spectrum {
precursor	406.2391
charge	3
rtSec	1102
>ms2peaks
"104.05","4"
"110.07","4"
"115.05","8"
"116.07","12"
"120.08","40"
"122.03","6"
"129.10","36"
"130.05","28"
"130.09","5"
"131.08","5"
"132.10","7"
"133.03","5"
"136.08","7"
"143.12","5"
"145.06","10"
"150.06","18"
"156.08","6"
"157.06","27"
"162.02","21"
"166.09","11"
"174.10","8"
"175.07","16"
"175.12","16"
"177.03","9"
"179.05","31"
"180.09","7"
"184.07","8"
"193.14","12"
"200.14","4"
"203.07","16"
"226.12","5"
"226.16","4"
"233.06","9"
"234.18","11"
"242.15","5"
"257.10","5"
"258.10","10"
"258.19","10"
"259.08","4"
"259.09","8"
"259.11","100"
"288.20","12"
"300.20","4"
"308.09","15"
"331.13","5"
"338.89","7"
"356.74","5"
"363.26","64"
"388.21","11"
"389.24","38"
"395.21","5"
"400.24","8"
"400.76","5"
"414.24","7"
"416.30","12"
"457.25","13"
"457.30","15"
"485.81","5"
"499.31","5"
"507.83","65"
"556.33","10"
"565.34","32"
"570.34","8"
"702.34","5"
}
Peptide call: SDTLREVKLR [near certain, 99%]
PTMs: none; Calculated mass: 1215.6935 Da; Precursor error: +1.6 ppm; Bonds covered: 8 of 9; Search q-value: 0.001
Assigned peaks: {"y8^2": 507.83, "y9^2": 565.34, "y1": 175.12, "a2": 175.07, "b2": 203.07, "y7^2": 457.30, "y3": 416.30, "y2": 288.20, "y4^2": 258.19, "y9-H2O^2": 556.33, "p-H2O^3": 400.24, "y8^3": 338.89, "y8-NH3^2": 499.31, "y6^2": 400.76, "b6": 702.34, "y3-NH3^2": 200.14}

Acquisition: Biological source: Mus musculus. Recorded for this sample: material: liver; strain: C57BL/KS; genotype: Lepr db/+; health: lean control; time: age 15 weeks. The peptides were analyzed without enzymatic digestion. Method used for fragmentation: HCD.